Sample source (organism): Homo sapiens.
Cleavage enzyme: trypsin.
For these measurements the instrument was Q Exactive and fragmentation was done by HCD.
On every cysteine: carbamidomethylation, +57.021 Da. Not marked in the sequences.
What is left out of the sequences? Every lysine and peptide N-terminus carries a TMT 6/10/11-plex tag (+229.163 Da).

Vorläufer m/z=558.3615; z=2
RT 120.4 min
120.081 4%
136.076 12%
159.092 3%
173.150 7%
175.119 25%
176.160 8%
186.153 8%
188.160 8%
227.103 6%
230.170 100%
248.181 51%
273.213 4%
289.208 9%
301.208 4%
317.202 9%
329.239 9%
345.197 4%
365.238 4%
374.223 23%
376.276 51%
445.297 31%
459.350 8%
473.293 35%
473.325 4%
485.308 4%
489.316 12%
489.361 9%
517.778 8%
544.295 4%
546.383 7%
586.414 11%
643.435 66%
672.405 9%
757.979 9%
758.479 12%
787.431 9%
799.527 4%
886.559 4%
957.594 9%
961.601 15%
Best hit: SGVPGLK (80%); or SGVPGIK (15%)
These differ only by I and L, which have the same mass.
Peak assignments under the best match: {"230.17": "intact tag", "643.44": "y4", "376.28": "y1", "473.29": "b3", "445.30": "a3", "374.22": "b2", "489.36": "y2", "317.20": "b1", "289.21": "a1", "546.38": "y3", "799.53": "y6"}